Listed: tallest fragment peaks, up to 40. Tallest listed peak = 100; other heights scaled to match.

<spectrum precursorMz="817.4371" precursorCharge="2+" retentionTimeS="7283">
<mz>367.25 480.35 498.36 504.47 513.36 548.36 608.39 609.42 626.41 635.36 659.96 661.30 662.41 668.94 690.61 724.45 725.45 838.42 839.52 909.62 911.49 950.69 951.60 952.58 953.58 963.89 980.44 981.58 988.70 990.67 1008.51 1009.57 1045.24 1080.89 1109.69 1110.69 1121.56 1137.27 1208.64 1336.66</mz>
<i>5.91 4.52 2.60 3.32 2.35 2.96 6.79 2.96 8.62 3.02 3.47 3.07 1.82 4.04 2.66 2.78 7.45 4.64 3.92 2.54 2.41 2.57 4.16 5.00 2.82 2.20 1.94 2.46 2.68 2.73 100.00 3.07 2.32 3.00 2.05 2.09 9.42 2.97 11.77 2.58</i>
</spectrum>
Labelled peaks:
| m/z | ion |
|---|---|
| 635.36 | y6 |
| 911.49 | y8 |
| 1008.51 | y9 |
| 1121.56 | y10 |
| 1208.64 | y11 |
| 1336.66 | y12 |
| 668.94 | y12 2+ |
| 725.45 | y13 2+ |
| 513.36 | b5 |
| 626.41 | b6 |
| 608.39 | b6-H2O |
| 981.58 | b9-H2O |
| 1009.57 | y9 M+1 |
Top hit: ALLQSLPFEMTGAQK (prob. 99%)
Mods: none
Chemical formula: C73H120N18O22S
Calculated monoisotopic mass: 1632.8545 Da
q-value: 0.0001
From protein: ATP-dependent DNA helicase RecG (B9G79_07595, A0A1Z3NDA2)
Position in protein: 260-274
Species: Bdellovibrio bacteriovorus
Residues whose order the peaks leave open: A1-L2, F8-E9, M10-K15

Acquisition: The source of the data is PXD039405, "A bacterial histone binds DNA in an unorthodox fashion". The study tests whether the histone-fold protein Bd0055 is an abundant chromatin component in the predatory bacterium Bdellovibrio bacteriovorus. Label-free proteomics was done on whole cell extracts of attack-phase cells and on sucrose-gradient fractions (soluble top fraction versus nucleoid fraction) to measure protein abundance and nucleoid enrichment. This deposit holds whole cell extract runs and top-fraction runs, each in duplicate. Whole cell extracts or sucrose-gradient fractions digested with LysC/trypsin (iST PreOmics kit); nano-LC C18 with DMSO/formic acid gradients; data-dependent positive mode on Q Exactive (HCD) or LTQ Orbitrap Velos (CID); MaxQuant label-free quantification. Sample details: organism: Bdellovibrio bacteriovorus; material: cells; extract: sucrose gradient top fraction (soluble cytosolic proteins); method: LTQ Orbitrap Velos, CID, 120 min stepped gradient. Protease used: trypsin. Fragmentation was carried out by CID. Expect fragment mass errors of up to 0.5 m/z.